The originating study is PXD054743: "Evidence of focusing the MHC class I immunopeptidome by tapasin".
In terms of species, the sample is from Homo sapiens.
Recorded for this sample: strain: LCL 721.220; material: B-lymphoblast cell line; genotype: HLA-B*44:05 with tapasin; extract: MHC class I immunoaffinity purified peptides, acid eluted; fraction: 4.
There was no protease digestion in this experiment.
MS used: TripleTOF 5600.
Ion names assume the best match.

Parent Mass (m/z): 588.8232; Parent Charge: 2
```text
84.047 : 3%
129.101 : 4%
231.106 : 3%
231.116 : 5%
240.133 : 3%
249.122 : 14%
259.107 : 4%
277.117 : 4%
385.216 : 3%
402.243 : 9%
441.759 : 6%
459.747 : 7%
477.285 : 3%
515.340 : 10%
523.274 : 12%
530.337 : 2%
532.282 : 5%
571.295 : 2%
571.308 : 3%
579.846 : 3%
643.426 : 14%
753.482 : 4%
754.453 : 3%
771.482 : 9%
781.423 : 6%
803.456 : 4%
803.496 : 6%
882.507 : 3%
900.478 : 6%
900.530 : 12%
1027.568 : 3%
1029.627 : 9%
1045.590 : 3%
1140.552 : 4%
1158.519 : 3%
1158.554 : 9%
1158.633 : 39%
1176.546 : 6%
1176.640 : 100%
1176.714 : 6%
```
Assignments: a2 249.122; b2-H2O 259.107; b2 277.117; y3-NH3 385.216; y3 402.243; y7-H2O++ 441.759; y4 515.340; b8++ 523.274; y5 643.426; y6-NH3 754.453; y6 771.482; y7-H2O 882.507; y7 900.530; precursor 1176.640
Call: EFEQKINRL (99%)
Calculated monoisotopic mass: 1175.6299 Da
Mass error: +1.7 ppm
Source protein: Pericentriolar material 1 protein (PCM1, Q15154)
Species: Homo sapiens
Observed mass: 1175.632 Da
Order not fixed by the main ion series: E1-F2, N7-R8